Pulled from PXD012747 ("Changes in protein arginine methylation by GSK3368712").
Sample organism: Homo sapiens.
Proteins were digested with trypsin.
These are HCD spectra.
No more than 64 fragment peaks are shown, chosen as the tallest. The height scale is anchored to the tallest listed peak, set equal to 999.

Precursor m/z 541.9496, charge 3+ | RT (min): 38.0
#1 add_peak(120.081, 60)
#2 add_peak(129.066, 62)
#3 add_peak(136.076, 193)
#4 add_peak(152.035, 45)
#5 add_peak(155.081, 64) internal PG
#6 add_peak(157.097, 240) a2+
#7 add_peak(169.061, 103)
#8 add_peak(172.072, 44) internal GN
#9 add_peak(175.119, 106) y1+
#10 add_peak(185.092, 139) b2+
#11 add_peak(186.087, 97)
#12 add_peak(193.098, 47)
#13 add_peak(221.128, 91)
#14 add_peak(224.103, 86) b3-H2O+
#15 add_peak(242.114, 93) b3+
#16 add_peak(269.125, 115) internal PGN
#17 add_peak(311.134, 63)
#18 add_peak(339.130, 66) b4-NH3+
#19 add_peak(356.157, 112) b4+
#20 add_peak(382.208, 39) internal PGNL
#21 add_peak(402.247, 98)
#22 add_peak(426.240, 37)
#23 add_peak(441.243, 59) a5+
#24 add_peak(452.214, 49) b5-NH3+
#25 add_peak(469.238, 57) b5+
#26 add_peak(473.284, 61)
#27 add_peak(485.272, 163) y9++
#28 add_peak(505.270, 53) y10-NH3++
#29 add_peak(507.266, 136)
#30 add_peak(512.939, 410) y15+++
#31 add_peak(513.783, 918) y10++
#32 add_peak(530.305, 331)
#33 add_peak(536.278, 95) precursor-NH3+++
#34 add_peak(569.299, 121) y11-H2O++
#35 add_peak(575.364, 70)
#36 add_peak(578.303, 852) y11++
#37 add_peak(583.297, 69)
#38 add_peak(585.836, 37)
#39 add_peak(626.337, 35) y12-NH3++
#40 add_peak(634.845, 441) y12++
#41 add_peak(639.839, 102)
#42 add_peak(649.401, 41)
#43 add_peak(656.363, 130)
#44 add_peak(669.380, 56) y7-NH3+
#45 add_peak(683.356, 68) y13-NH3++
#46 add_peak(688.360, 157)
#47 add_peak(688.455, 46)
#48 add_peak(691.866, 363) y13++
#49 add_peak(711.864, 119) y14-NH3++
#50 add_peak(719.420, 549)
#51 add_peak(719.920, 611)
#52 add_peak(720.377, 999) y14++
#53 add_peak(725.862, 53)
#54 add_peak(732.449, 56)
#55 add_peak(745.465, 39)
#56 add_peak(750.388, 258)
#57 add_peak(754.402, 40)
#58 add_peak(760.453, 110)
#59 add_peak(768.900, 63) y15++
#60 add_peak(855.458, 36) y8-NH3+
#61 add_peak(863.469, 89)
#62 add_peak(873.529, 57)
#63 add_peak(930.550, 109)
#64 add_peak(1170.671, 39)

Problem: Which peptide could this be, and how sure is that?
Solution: SPGNLEGPWGGGR(+14.02)GLR
Est. probability: 0.98